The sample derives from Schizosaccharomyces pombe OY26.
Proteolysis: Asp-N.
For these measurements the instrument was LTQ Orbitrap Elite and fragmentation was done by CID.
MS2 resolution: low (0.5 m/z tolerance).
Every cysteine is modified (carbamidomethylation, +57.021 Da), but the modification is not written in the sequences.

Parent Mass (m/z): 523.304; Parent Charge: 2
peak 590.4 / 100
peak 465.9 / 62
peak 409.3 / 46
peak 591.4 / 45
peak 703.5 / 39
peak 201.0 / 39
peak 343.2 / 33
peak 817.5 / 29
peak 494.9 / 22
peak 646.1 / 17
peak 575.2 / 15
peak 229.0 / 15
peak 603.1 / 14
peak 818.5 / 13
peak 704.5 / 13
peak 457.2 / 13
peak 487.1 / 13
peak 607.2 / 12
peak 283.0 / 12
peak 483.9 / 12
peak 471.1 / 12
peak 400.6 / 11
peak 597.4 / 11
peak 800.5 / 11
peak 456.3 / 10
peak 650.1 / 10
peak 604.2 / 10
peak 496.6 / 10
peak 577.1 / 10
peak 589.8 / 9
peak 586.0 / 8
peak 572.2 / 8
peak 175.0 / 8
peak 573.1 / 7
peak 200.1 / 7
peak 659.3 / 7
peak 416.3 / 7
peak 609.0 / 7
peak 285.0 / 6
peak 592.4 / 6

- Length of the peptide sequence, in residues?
  9 residues long.

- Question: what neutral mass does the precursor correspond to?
  The neutral mass is 1044.593 Da, from (m/z − 1.00728) × 2.

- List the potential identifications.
  DLNLSSIKR
Estimated confidence: 99%
Could also be: -

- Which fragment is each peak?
  a2 201.0; b2 229.0; b3 343.2; y7²⁺ 409.3; y3 416.3; b4 456.3; y8²⁺ 465.9; y5-H2O 572.2; y5 590.4; y5+i 591.4; y6 703.5; y6+i 704.5; y7-NH3 800.5; y7 817.5; y7+i 818.5

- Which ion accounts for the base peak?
  The m/z 590.4 peak is y5, meaning the last 5 residues (SSIKR), charge 1+.

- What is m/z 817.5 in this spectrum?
  The signal at m/z 817.5 is annotated y7: the last 7 residues (NLSSIKR), charge 1+.